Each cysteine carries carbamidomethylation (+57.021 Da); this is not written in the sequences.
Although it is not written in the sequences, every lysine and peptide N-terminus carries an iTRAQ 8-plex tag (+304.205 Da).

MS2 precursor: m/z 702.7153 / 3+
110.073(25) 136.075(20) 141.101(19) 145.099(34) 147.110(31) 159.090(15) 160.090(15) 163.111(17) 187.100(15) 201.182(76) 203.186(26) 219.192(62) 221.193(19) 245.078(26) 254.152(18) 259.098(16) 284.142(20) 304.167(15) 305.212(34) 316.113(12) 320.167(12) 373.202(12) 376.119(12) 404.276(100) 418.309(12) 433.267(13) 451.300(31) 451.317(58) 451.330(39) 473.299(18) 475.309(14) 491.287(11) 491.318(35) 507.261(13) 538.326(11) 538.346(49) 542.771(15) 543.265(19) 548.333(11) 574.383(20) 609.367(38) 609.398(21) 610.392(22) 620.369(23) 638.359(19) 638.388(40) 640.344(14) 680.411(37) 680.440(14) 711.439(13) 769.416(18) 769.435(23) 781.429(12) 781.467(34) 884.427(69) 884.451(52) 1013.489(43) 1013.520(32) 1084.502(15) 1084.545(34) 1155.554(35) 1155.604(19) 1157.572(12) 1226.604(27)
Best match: VSFMDEAAAVTAASK
Confidence: 0.99
Next best: none
Modifications: only the fixed ones | Monoisotopic mass: 2105.1288 Da | Backbone bonds with an ion: 14 of 14 | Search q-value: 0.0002 | Measured neutral mass: 2105.124 Da | Order not fixed by the main ion series: none
Fragment ions: intact tag = 305.212, internal DEA = 316.113, internal MDE = 376.119, b1 = 404.276, y1 = 451.317, b2-H2O = 473.299, b2 = 491.318, y9-H2O 2+ = 538.326, y2 = 538.346, y3 = 609.398, a3 = 610.392, b3-H2O = 620.369, b3 = 638.388, y4 = 680.411, b4 = 769.416, y5 = 781.467, b5 = 884.451, b6 = 1013.489, b7 = 1084.545, b8 = 1155.554, b9 = 1226.604

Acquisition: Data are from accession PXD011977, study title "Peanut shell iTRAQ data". The material is from Arachis hypogaea. Experimental condition: run type: fraction series; material: shell; extract: high-pH reversed-phase peptide fraction; itraq channels: mixed treatment conditions. Digest: trypsin. The peptides were measured on TripleTOF 5600.